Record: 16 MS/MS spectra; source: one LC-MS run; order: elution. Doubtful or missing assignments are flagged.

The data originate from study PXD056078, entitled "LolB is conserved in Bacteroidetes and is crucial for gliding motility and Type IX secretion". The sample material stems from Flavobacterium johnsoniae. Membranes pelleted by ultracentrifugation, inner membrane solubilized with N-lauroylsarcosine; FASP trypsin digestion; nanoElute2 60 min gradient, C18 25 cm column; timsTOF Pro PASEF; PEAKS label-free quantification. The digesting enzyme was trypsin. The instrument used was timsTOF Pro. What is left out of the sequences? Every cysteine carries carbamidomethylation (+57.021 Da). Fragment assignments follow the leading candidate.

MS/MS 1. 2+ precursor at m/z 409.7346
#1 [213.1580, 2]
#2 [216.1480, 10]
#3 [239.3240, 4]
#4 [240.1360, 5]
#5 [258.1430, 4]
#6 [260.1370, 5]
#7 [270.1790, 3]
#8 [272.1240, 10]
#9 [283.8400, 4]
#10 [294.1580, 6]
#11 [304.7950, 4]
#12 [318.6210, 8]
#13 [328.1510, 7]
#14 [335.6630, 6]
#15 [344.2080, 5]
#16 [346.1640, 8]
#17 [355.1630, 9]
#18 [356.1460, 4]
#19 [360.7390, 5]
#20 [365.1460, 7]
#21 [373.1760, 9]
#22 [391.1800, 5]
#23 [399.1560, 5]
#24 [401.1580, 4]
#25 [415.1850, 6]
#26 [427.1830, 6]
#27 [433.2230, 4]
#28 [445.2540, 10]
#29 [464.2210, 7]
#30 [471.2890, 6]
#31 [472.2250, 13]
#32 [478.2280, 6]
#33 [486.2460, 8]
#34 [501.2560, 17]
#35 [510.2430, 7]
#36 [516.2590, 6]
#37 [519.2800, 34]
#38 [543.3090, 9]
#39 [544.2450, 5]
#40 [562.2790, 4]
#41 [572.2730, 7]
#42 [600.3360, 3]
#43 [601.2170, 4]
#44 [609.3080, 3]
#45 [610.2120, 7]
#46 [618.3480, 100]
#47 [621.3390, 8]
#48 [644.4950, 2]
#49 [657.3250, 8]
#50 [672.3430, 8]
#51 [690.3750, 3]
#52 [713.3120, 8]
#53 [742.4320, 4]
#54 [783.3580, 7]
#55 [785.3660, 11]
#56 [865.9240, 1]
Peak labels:
m/z 618.3480: y5
m/z 519.2800: y4
m/z 501.2560: y4-H2O
m/z 543.3090: b5
m/z 373.1760: y3-H2O
m/z 672.3430: b6
m/z 260.1370: y4^2
m/z 391.1800: y3
m/z 258.1430: y2-H2O
m/z 600.3360: y5-H2O
First choice: SIVKDEK (leaning)

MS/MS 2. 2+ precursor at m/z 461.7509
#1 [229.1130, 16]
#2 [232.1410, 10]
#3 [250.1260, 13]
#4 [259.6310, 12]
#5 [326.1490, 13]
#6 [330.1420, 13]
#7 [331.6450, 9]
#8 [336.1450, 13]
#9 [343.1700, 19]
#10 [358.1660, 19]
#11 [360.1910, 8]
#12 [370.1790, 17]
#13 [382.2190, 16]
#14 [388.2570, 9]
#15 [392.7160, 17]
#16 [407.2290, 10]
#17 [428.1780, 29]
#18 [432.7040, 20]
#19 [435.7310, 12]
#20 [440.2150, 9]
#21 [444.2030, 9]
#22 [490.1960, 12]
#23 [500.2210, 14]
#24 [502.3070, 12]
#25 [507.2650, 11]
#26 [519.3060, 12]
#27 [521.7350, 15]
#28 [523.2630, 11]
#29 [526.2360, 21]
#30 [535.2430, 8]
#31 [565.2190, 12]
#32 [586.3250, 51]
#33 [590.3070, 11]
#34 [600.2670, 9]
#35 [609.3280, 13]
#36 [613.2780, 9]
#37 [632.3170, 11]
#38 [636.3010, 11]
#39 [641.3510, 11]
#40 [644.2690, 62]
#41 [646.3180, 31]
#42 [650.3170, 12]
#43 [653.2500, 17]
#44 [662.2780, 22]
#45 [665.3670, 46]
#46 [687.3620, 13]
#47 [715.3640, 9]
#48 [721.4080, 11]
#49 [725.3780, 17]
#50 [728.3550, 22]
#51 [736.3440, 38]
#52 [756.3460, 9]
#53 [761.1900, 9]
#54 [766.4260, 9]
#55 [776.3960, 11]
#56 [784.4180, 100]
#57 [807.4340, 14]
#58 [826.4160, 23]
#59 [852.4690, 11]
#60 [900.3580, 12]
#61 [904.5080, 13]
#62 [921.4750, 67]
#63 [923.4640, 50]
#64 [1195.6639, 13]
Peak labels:
m/z 665.3670: y5
m/z 502.3070: y4
m/z 776.3960: b6
m/z 388.2570: y3
m/z 535.2430: b4
First choice: EKYNLQK (tentative)

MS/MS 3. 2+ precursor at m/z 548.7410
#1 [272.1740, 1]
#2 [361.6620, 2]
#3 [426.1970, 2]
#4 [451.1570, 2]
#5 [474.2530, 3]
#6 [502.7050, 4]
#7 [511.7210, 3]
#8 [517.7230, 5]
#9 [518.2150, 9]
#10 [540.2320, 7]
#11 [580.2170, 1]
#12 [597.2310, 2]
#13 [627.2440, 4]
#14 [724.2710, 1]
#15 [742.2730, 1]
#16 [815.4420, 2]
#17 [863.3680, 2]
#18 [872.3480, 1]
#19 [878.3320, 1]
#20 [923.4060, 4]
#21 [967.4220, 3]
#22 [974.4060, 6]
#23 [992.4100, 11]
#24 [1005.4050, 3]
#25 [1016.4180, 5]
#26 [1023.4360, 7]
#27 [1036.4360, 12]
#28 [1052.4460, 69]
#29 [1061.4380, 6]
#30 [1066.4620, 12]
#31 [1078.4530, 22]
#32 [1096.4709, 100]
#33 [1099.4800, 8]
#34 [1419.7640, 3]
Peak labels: none made
First choice: no reliable match

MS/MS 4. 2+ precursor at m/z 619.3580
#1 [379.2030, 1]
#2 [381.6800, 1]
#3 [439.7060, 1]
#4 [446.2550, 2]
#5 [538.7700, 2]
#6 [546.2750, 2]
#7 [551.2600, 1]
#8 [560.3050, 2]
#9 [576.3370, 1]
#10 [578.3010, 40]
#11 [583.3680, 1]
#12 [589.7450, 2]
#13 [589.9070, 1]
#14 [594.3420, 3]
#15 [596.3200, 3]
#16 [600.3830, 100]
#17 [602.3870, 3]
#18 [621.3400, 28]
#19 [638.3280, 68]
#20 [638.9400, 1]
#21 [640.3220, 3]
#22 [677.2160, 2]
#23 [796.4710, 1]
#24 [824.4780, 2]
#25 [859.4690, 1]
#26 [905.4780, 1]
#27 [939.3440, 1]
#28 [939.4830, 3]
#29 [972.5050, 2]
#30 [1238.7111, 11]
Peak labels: none made
First choice: no peptide assigned

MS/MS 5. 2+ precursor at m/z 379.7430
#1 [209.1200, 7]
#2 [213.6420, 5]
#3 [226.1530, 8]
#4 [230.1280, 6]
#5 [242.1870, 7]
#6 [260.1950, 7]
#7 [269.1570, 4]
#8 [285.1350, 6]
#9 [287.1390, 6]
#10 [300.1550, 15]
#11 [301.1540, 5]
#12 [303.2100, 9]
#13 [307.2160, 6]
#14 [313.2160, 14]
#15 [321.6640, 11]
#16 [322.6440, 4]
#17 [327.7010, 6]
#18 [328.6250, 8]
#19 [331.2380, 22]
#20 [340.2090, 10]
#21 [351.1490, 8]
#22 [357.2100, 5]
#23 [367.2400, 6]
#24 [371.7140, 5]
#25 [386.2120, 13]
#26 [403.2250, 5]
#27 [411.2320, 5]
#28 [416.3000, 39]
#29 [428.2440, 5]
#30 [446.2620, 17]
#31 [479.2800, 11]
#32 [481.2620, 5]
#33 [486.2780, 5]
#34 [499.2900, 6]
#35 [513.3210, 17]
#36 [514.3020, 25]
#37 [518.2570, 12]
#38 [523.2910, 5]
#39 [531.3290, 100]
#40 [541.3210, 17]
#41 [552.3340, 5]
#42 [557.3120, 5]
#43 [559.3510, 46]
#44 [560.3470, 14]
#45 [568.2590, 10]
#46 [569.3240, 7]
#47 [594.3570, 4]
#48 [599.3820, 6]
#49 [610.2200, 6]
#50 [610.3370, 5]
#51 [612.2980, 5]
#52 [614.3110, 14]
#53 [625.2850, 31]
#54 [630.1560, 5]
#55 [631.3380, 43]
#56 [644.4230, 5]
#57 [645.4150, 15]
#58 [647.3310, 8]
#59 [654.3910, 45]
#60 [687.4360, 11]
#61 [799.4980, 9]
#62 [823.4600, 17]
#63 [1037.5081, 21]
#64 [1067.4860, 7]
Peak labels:
m/z 559.3510: y5
m/z 331.2380: y3
m/z 446.2620: y4
m/z 687.4360: y6
m/z 242.1870: y2-H2O
m/z 260.1950: y2
m/z 499.2900: b5
m/z 428.2440: b4
m/z 411.2320: b4-NH3
m/z 594.3570: b6-H2O
First choice: AKIDALK (leaning)

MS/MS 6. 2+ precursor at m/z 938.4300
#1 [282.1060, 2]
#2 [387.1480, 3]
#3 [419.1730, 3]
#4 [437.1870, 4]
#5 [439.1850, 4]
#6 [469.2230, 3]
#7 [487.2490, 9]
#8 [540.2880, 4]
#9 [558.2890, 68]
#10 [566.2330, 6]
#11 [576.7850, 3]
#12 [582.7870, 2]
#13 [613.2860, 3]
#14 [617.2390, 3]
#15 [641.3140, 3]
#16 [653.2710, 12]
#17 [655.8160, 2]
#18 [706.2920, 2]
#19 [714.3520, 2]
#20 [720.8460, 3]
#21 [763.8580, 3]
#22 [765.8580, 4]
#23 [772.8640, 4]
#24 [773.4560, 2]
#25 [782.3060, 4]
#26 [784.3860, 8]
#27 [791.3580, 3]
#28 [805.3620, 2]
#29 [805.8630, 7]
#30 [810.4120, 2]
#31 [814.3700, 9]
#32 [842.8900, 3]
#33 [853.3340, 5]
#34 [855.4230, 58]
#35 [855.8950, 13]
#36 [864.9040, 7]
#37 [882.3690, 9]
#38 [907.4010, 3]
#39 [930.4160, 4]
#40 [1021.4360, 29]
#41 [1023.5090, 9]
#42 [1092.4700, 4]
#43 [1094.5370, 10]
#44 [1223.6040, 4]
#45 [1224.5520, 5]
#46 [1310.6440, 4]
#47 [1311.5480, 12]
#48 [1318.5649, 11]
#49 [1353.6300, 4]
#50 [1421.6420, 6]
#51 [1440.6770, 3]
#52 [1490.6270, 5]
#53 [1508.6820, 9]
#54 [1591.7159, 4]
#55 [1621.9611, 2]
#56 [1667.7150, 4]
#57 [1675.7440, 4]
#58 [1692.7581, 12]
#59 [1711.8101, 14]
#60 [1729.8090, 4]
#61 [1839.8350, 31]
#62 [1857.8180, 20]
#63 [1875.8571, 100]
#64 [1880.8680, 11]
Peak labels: none made
First choice: not identified

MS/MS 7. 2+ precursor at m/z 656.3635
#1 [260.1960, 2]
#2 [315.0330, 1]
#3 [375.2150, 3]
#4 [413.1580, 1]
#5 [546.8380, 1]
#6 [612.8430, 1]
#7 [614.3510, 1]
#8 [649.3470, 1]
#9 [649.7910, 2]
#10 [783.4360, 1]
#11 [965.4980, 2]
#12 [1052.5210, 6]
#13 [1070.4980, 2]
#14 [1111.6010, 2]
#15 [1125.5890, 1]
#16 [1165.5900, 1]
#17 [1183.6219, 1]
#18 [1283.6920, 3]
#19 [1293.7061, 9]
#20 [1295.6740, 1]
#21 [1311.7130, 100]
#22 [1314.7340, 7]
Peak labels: none made
First choice: unidentified

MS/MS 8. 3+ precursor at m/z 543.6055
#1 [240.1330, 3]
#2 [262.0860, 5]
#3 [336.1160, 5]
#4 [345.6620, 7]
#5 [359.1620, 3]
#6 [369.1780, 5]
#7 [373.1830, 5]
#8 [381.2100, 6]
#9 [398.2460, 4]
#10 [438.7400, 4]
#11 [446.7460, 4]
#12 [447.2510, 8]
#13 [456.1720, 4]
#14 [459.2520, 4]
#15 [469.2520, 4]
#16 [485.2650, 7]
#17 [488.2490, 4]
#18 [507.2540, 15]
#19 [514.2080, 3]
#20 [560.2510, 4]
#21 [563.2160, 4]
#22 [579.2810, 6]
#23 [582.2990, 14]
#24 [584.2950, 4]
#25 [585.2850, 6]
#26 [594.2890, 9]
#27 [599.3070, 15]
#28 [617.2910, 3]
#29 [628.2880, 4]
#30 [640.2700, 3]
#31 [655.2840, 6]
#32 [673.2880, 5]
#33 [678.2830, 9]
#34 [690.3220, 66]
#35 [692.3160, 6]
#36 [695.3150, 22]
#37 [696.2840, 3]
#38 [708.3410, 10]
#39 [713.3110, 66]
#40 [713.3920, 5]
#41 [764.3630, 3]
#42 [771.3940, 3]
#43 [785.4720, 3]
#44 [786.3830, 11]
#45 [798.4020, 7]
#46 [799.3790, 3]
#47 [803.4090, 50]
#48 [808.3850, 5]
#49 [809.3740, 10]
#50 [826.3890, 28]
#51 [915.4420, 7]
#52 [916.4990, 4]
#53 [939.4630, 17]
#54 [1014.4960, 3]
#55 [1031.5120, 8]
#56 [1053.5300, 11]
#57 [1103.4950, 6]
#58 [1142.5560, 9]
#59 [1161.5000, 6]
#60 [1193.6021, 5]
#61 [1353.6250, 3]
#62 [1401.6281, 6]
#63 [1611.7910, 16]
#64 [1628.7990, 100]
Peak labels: none made
First choice: no reliable match

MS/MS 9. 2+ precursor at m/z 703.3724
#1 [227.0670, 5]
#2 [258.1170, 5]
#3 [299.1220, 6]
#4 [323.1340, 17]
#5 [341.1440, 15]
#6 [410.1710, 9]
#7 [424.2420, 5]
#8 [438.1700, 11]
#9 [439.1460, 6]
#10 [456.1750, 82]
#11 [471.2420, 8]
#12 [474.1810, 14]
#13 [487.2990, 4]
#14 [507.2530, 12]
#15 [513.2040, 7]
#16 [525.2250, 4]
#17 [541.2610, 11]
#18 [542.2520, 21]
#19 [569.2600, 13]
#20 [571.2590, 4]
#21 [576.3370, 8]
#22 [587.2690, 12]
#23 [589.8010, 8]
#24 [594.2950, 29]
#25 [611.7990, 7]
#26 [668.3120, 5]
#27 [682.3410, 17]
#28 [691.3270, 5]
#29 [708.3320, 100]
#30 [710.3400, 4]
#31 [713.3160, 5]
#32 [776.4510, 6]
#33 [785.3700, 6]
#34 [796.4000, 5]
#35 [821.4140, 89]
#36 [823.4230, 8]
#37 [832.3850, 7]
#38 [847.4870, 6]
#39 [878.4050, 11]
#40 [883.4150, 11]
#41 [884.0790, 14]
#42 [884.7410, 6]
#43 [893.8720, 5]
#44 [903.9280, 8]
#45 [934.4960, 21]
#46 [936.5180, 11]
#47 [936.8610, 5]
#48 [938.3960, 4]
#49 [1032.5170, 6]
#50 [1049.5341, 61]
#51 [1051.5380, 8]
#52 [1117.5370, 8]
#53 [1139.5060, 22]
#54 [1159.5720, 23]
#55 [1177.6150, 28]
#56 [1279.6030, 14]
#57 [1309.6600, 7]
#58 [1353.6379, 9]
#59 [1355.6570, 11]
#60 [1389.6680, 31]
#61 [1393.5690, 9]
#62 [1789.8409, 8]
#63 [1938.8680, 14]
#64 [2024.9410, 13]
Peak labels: none made
First choice: none found
A peptide near this m/z would explain some peaks: ETQDLLNSCTVK, 2+, precursor 704.34. Ions: b4 474.1810, b5 587.2690, y5 594.2950, y6 708.3320, y7 821.4140, y9 1049.5341

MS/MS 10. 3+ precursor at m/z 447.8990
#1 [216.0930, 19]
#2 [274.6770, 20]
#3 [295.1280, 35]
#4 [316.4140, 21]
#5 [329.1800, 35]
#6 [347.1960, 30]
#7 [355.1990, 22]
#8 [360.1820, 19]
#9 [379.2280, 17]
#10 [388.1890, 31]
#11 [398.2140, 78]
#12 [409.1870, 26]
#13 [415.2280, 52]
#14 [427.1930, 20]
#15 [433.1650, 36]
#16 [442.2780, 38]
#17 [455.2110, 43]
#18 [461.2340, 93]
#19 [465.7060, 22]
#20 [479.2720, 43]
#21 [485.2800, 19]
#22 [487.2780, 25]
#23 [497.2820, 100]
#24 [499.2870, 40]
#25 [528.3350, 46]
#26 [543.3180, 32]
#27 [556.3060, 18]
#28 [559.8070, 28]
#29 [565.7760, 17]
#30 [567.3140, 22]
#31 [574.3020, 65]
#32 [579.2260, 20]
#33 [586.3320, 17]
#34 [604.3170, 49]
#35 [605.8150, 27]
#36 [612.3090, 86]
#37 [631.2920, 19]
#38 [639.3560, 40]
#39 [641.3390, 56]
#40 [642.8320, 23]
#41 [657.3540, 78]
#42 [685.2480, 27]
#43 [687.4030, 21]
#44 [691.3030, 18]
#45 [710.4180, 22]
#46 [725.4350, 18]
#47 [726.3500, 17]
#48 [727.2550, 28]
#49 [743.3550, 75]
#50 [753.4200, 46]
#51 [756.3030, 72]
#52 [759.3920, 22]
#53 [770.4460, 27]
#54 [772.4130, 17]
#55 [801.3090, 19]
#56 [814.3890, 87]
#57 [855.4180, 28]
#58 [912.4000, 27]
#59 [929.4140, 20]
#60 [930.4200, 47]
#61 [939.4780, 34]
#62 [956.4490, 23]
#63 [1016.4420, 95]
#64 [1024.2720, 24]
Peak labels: none made
First choice: no confident match

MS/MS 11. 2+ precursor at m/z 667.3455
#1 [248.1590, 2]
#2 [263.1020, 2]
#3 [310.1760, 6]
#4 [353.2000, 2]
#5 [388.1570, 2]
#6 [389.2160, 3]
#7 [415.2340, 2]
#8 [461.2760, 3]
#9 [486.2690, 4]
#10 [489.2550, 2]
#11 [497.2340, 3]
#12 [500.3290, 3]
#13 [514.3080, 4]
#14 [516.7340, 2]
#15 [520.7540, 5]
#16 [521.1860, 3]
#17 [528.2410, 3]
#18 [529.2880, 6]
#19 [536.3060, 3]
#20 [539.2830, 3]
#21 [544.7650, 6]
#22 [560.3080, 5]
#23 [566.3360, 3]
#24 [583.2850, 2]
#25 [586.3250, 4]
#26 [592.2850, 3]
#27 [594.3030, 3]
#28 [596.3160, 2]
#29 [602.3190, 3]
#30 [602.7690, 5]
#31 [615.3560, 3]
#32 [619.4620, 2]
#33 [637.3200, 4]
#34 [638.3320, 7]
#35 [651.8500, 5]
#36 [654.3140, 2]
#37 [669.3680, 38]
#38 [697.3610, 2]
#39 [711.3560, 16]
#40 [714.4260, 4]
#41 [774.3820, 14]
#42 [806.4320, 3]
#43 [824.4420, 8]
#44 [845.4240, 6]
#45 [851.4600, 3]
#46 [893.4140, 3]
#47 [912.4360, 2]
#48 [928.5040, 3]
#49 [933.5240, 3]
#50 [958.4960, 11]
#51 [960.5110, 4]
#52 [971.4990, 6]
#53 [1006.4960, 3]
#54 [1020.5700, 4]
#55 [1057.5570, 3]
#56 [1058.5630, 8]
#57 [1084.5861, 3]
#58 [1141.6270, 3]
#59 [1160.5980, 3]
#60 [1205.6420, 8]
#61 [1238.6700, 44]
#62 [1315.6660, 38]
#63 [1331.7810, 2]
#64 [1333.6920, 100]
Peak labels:
m/z 310.1760: y2
m/z 529.2880: y8^2
m/z 586.3250: y4
m/z 714.4260: y5
m/z 1006.4960: b8-H2O
m/z 521.1860: b4
m/z 893.4140: b7-H2O
m/z 1057.5570: y8
m/z 594.3030: y9-NH3^2
m/z 928.5040: y7
m/z 388.1570: b3-H2O
First choice: EFEDVKYIYK (leaning)

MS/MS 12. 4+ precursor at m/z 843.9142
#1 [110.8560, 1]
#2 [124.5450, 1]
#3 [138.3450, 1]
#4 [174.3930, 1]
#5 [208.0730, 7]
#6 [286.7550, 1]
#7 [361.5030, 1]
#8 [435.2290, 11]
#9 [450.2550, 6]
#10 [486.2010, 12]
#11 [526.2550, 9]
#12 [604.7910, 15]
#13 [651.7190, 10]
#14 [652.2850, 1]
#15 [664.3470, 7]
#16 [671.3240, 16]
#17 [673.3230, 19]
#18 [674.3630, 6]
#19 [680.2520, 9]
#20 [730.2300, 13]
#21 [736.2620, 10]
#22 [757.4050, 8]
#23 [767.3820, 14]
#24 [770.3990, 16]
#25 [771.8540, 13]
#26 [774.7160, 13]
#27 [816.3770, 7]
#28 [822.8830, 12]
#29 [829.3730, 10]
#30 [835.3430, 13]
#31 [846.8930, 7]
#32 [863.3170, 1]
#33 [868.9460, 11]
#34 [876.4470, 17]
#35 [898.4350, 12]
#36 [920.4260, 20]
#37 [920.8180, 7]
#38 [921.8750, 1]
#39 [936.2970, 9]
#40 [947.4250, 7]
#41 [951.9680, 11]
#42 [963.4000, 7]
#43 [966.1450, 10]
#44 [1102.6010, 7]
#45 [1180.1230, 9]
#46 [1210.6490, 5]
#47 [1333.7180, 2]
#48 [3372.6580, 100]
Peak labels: none made
First choice: no reliable match

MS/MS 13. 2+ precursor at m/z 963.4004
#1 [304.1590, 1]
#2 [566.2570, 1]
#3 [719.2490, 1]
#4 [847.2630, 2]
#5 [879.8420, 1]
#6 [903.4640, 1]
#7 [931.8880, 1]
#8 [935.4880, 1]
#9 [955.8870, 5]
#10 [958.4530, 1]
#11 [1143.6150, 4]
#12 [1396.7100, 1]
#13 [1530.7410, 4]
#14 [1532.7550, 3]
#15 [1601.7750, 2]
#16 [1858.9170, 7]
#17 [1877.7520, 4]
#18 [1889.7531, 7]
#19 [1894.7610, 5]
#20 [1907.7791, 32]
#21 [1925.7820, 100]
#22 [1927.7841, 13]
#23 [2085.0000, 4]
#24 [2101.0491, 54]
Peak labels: none made
First choice: none found

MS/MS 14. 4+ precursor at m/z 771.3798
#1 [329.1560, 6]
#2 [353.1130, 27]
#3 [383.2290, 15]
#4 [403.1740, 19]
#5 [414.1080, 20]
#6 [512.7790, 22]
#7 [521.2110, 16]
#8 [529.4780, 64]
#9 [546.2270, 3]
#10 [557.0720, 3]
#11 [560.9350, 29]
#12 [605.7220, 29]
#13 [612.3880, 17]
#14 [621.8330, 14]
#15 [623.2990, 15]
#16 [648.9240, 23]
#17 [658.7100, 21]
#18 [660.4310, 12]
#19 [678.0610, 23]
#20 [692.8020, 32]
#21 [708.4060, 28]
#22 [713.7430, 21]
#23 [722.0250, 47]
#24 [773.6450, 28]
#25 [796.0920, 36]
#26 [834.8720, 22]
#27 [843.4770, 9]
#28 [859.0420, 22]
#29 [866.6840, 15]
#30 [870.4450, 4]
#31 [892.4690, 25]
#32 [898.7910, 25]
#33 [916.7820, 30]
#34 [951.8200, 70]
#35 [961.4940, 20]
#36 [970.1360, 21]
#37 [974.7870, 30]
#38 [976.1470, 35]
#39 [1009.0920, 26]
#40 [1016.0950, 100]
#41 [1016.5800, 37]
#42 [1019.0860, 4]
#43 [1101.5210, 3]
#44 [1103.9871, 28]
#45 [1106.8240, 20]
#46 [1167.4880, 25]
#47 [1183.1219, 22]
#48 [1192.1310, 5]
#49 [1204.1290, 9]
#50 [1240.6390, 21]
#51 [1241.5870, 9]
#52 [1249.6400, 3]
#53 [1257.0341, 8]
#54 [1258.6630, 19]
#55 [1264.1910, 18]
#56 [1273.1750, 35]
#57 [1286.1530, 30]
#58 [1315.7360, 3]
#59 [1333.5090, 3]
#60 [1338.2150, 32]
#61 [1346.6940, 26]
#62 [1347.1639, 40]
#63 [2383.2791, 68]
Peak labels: none made
First choice: none found

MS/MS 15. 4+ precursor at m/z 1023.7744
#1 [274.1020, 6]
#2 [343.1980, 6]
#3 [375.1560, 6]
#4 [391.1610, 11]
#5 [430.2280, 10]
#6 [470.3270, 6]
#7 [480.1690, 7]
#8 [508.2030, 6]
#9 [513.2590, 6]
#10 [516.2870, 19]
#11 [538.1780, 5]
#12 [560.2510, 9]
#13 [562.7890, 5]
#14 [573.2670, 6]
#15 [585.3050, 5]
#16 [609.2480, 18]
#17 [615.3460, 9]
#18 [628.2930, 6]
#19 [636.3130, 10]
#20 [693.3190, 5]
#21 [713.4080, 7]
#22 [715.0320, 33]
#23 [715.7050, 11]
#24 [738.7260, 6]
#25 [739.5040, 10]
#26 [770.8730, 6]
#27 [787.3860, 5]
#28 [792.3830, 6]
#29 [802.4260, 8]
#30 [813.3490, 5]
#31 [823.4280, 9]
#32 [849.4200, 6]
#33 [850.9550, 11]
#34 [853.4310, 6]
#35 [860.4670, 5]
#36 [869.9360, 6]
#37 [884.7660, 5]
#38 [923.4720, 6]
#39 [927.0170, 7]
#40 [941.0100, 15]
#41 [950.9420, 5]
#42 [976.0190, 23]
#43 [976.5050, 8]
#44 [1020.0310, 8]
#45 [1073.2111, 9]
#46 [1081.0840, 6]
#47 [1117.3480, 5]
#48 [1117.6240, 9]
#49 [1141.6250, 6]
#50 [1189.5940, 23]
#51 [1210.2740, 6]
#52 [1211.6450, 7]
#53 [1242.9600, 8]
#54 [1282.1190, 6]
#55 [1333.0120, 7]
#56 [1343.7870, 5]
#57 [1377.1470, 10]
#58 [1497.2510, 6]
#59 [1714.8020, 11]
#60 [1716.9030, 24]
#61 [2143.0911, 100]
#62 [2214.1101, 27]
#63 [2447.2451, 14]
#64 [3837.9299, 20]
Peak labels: none made
First choice: no confident match

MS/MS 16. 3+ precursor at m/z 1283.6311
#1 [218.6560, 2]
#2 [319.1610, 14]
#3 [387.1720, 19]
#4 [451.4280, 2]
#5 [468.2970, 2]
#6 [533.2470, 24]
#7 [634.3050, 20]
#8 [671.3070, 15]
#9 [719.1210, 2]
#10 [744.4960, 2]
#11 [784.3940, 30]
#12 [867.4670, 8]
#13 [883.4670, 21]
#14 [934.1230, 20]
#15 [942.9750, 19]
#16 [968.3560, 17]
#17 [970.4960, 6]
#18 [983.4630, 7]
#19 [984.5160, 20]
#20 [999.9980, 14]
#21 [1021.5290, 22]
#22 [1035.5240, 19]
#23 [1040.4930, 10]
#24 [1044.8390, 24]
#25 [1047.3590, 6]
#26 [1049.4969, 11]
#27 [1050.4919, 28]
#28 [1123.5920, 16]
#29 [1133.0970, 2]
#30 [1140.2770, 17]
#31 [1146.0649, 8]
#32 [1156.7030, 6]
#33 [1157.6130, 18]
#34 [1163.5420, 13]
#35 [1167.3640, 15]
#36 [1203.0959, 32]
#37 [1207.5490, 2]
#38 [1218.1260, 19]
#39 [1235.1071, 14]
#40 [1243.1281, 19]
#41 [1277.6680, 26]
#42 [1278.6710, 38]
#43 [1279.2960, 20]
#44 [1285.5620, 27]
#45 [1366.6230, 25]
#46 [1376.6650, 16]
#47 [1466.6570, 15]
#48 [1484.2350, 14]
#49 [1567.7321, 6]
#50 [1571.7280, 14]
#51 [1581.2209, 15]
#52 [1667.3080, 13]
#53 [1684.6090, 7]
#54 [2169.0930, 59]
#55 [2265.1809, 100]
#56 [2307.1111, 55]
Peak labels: none made
First choice: no confident match